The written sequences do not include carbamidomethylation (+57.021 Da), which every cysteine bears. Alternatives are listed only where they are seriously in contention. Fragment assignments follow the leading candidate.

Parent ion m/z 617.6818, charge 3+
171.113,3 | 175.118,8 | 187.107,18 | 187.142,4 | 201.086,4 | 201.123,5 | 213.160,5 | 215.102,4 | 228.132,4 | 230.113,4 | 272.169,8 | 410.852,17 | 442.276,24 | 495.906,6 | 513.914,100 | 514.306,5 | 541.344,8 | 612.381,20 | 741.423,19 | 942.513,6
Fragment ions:
| m/z | ion |
|---|---|
| 175.12 | y1 +R |
| 272.17 | y2 +P |
| 442.28 | y4 +GL |
| 541.34 | y5 +V |
| 612.38 | y6 +A |
| 741.42 | y7 +E |
| 215.10 | b2 +DV |
| 187.11 | a2 |
| 228.13 | int(AVG) |
Possible sequences:
  DVTQAAVLAGLAEAVGLPR (90%)
Modified residues: none
Molecular formula: C81H139N23O26
Monoisotopic mass: 1850.0262 Da
Precursor error: -1.4 ppm
Intensity explained: 41%
Bond coverage: 7 of 18
Residues whose order the peaks leave open: D1-V2, T3-A12, G16-L17

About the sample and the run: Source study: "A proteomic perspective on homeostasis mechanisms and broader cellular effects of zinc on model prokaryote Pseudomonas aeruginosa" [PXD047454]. Sample organism: Pseudomonas aeruginosa PAO1. Sample conditions: material: cells; medium: M9 minimal medium; time: 16 h (mid-log phase). Enzyme used for proteolysis: trypsin. The spectra were recorded on Q Exactive.